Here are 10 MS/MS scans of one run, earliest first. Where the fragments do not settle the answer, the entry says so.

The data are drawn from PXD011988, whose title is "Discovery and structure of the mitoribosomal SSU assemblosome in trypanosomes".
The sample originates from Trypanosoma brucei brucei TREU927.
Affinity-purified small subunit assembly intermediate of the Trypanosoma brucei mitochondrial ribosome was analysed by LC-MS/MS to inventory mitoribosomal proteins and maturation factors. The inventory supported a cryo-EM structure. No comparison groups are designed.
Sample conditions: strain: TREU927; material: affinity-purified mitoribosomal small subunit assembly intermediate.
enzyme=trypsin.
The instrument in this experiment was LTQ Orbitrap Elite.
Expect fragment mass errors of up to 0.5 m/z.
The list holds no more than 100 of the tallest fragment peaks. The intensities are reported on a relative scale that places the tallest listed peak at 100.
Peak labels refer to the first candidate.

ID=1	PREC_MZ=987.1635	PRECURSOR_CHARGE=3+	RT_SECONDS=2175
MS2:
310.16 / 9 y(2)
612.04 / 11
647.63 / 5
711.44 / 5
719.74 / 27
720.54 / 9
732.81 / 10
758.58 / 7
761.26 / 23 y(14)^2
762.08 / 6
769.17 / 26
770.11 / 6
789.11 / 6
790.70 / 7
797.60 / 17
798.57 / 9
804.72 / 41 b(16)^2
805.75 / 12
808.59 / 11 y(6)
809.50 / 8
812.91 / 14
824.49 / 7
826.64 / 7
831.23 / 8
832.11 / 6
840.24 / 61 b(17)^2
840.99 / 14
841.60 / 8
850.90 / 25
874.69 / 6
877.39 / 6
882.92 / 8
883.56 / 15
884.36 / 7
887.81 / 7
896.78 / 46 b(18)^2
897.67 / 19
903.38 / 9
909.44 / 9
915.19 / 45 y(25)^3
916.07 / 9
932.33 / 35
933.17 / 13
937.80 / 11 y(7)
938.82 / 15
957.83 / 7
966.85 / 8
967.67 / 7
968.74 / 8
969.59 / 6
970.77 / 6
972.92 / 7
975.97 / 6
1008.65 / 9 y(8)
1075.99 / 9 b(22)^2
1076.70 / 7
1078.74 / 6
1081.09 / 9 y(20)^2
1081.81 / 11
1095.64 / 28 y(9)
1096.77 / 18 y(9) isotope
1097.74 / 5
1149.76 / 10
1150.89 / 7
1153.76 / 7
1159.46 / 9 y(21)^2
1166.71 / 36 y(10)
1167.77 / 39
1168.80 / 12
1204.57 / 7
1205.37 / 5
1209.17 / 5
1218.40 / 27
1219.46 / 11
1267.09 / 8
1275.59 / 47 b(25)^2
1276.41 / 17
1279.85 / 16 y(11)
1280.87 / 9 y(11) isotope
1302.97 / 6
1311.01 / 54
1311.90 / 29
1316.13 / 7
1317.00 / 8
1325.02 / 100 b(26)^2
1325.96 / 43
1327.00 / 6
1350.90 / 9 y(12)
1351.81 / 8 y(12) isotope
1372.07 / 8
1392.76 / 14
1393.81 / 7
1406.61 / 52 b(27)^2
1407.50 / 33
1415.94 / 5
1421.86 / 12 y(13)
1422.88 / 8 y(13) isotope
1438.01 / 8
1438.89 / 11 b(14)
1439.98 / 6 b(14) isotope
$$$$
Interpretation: SGAPTQ[Deamidated]VRPGHSFDVAALASAERENVYK as its M+1 isotope - 90%
Calculated monoisotopic mass: 2957.4631 Da
Organism: Trypanosoma brucei

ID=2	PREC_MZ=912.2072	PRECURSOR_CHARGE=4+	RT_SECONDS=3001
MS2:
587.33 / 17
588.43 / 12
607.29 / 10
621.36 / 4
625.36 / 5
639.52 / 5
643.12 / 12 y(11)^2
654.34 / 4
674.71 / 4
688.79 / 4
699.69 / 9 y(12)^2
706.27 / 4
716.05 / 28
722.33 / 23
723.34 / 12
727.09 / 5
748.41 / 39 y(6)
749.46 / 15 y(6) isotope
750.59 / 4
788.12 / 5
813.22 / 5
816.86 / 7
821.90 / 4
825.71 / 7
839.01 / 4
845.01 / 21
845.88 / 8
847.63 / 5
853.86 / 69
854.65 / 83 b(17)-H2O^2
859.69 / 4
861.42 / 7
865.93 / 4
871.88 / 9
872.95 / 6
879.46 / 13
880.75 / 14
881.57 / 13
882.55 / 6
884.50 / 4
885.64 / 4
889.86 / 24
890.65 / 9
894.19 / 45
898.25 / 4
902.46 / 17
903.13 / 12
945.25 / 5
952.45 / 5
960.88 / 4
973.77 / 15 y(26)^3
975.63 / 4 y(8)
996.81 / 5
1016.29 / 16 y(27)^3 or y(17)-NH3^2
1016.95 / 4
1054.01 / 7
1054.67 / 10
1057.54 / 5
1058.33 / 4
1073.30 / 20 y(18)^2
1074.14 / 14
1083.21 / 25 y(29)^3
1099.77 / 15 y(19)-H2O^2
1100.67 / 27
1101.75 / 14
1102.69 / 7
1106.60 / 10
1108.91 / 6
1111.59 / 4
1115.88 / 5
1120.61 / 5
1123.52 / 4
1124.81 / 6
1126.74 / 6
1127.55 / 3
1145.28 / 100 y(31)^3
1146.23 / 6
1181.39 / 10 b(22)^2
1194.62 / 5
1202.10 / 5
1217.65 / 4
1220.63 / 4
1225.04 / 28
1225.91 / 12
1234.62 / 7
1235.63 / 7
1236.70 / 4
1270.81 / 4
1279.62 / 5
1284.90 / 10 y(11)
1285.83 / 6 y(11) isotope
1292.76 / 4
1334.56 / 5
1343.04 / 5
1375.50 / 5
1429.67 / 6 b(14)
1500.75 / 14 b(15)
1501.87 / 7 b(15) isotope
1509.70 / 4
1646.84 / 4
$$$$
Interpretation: VIGESLQGDSEKGEAPQYDEDIPVIQVPPHELR as its M+1 isotope - 20%; alternatively VIGESLQGDSEKGEAPQYDEDIPVIQ[Deamidated]VPPHELR - 15%; alternatively VIGESLQGDSEKGEAPQ[Deamidated]YDEDIPVIQVPPHELR - 15%

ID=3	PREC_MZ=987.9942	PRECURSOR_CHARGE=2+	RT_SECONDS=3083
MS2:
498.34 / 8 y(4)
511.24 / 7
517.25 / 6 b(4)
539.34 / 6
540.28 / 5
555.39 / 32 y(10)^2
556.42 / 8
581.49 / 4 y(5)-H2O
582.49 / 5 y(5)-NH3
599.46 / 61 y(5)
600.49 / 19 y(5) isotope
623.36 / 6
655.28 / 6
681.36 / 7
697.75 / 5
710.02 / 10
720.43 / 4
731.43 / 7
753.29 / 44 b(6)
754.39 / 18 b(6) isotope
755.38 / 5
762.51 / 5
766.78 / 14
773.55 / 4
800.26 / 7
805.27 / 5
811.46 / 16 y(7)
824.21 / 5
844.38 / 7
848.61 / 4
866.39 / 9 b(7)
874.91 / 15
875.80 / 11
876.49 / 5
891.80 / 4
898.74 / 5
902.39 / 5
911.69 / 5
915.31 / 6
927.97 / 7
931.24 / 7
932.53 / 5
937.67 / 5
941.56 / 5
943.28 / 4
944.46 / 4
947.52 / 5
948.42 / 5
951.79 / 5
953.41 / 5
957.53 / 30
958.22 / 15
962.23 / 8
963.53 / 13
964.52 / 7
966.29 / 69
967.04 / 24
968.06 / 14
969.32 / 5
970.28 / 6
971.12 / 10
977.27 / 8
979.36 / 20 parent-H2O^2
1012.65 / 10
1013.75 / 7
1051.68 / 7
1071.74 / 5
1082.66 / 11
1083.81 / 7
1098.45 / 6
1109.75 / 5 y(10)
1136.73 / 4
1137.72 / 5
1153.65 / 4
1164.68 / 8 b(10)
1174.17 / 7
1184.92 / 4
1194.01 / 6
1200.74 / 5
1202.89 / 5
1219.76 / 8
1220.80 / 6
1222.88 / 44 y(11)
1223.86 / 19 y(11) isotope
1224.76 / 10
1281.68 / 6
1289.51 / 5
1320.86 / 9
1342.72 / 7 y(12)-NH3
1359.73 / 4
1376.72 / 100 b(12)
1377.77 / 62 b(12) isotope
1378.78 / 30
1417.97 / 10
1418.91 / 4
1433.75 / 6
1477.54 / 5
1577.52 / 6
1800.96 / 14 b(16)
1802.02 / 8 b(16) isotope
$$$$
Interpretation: SHYEVDIANLPDTPLIR plus a sodium ion in place of a proton (+21.982 Da), site not determined - 90%
Organism: Trypanosoma brucei

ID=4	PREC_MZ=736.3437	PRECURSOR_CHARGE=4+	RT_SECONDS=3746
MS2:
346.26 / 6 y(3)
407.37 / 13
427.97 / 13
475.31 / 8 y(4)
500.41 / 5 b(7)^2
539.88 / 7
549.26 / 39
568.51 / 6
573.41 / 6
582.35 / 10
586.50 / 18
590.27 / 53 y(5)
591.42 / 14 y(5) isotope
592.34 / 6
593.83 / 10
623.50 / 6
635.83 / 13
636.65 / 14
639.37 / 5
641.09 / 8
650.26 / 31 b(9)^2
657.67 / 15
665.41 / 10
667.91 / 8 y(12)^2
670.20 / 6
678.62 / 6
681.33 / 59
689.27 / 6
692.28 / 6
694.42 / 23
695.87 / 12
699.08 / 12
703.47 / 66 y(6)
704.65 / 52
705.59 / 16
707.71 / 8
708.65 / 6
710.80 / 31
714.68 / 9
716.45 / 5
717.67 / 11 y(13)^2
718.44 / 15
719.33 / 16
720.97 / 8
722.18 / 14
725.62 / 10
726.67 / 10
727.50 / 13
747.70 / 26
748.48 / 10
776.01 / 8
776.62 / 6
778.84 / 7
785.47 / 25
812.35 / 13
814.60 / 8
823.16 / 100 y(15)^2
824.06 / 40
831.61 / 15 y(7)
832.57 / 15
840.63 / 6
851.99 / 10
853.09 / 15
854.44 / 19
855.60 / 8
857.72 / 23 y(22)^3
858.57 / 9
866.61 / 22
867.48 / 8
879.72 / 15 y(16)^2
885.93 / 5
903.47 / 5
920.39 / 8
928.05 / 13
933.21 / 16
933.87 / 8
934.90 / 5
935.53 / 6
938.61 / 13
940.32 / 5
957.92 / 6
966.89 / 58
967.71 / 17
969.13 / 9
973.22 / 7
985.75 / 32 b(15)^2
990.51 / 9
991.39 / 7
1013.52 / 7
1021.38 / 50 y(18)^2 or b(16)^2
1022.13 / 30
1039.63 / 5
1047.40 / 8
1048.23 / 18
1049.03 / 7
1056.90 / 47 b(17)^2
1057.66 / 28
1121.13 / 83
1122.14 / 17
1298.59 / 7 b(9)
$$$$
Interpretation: WWHTQYPWLPNVPPEAAQIDEAQK with a calcium ion in place of two protons (+37.947 Da) (unlocalised) - 90%
Organism: Trypanosoma brucei

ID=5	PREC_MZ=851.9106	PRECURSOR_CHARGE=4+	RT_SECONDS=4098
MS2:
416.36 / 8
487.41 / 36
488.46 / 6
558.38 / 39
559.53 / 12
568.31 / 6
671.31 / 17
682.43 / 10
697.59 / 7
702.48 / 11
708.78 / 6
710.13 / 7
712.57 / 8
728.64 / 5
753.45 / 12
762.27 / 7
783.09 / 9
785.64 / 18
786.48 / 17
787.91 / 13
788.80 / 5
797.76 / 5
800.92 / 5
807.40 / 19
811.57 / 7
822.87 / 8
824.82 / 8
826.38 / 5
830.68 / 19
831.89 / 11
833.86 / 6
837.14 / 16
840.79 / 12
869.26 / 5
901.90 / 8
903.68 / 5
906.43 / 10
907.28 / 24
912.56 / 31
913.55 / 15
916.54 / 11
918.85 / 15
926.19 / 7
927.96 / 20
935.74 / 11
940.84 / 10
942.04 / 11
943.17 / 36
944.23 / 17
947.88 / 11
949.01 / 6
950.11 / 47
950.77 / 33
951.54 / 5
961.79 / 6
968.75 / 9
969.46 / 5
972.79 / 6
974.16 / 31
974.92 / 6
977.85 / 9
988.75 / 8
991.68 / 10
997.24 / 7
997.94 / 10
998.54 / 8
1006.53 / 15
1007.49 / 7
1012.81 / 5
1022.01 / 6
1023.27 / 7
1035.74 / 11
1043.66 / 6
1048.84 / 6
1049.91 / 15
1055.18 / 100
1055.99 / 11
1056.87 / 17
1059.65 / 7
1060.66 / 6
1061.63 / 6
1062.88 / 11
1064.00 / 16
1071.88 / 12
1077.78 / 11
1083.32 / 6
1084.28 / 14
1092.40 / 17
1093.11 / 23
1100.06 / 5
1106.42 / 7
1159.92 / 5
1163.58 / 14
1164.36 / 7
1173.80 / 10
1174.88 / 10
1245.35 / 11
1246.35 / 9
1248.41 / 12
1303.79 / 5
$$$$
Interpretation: unidentified

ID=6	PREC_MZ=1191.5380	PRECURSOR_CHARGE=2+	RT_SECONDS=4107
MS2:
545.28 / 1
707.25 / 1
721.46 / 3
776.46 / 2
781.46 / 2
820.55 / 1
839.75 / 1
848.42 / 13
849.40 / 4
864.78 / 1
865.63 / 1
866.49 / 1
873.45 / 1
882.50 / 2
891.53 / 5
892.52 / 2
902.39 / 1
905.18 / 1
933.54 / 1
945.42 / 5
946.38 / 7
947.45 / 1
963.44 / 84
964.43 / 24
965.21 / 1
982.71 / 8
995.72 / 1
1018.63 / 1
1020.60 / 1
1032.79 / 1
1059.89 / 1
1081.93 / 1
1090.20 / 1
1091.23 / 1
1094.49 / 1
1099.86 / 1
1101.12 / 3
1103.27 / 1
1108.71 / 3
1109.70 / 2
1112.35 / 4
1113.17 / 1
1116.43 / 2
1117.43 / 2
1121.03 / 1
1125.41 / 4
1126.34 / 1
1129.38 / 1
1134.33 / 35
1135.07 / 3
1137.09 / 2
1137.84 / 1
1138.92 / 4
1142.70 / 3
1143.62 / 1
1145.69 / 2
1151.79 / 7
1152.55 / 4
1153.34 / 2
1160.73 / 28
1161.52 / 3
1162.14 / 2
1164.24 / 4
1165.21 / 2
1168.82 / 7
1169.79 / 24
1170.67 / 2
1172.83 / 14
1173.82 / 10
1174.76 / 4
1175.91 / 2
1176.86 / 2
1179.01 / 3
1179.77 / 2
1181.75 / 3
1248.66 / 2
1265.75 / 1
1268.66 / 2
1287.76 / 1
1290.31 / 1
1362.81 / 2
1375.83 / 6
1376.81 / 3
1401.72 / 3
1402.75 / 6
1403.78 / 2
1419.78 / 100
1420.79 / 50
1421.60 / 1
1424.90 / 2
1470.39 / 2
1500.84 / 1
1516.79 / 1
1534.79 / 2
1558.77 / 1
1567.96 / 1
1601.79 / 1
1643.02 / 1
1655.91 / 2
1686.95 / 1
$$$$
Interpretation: unidentified

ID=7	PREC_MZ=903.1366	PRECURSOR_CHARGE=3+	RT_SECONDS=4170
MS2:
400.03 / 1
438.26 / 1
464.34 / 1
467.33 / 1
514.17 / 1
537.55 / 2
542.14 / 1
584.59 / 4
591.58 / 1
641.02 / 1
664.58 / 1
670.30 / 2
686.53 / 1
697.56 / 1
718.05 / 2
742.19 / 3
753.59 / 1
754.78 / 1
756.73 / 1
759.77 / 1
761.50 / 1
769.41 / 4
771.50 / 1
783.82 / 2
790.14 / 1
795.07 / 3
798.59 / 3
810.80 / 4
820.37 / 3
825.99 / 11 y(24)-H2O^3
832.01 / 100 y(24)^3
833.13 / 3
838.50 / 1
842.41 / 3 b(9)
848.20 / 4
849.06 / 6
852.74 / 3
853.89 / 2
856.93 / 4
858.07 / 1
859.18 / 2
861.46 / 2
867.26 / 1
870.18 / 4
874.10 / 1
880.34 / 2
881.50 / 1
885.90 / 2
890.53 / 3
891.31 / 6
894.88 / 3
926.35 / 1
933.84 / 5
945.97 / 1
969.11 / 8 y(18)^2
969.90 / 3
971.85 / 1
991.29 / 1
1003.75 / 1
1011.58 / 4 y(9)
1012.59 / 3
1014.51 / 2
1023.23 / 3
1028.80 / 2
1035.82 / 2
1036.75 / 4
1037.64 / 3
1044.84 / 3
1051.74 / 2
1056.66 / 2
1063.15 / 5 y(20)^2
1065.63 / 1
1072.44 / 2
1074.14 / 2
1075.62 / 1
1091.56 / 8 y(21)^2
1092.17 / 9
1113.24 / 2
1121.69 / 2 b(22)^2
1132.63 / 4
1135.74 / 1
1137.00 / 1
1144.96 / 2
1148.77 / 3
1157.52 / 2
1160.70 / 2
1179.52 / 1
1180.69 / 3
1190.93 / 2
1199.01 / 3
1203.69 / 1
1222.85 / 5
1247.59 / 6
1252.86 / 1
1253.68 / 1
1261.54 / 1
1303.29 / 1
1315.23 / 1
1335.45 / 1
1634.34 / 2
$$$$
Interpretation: LTPTIGSTAGLGMNILRPIGFMN[Deamidated]GM[Oxidation]K - 70%; alternatively LTPTIGSTAGLGMNILRPIGFM[Oxidation]N[Deamidated]GMK - 20%
Positional isomers that this scan does not fully resolve.
Organism: Trypanosoma brucei

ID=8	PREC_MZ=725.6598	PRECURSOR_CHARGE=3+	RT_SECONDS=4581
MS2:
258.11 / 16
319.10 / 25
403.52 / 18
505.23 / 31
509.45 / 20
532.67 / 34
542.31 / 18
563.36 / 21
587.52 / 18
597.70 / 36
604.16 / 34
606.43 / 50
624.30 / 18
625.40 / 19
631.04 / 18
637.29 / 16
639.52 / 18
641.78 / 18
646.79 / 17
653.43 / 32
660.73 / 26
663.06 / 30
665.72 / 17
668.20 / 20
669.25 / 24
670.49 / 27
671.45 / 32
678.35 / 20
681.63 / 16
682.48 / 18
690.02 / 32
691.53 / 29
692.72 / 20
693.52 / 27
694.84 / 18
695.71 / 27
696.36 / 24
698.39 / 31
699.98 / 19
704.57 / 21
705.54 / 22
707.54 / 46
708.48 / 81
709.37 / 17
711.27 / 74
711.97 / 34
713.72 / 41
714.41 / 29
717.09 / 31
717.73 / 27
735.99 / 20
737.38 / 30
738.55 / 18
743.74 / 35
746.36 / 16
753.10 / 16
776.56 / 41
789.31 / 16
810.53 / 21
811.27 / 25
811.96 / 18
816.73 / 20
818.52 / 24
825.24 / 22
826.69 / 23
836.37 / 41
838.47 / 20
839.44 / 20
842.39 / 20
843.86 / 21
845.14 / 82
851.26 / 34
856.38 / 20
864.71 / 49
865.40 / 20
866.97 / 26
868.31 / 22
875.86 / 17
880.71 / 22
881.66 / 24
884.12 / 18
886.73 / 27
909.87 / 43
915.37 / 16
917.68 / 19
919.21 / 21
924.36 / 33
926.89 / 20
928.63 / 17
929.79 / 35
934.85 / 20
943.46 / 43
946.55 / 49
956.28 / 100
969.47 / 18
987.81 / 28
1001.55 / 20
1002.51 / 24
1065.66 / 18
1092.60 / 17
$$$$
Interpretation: none found

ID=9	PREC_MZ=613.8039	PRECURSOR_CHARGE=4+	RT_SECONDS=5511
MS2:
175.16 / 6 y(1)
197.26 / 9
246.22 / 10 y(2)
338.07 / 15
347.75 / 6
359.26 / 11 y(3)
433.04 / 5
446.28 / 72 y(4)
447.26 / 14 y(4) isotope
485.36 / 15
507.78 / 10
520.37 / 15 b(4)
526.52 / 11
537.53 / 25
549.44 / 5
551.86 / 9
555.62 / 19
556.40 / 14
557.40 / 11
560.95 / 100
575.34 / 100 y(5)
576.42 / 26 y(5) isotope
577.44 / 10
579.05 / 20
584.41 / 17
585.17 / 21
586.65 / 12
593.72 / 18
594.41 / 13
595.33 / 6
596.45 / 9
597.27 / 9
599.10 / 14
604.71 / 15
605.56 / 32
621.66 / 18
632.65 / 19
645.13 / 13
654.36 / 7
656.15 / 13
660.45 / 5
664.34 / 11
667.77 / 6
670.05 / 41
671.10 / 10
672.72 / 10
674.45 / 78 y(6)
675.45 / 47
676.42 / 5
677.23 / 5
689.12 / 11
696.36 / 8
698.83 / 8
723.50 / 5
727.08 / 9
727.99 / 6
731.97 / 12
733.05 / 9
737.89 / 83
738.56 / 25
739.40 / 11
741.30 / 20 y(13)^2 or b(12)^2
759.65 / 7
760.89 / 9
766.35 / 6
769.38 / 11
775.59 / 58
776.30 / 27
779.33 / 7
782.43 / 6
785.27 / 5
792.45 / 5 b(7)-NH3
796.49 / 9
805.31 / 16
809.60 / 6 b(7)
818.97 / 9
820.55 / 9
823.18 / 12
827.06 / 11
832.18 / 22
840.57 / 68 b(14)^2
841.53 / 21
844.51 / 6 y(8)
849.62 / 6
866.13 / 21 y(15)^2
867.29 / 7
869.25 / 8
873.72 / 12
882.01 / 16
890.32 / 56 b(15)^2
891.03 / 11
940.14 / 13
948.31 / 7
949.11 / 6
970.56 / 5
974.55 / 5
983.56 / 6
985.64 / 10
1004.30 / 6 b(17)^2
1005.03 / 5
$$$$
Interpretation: KLYDTTSYEEVIQAVVESIAR with a calcium ion in place of two protons (+37.947 Da) (unlocalised) - 90%
Organism: Trypanosoma brucei

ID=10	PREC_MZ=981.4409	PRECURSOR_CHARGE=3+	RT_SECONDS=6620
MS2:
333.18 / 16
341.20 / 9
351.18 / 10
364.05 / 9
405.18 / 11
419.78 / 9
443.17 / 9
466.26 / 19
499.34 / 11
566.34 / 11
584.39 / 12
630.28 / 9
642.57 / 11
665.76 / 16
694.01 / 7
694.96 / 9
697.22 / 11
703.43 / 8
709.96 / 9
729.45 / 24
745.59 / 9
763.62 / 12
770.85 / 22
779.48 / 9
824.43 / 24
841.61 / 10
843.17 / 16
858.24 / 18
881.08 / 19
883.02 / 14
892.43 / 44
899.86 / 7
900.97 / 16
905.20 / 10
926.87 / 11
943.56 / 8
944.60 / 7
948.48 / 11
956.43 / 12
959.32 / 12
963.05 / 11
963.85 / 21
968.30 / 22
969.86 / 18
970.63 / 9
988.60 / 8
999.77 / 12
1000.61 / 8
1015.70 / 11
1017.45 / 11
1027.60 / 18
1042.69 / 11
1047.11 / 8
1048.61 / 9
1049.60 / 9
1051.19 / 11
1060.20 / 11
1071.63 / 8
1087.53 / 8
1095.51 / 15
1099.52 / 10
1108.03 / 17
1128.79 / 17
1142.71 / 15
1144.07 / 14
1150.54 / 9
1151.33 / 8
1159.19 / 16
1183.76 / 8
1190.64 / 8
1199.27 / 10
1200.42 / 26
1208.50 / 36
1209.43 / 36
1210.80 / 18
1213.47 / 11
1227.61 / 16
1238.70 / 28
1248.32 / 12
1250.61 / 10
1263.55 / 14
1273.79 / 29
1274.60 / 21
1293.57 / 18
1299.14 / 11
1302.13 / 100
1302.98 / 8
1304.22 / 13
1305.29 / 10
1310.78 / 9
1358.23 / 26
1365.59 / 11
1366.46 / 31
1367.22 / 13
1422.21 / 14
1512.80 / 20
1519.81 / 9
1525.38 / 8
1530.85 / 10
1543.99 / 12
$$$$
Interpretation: none found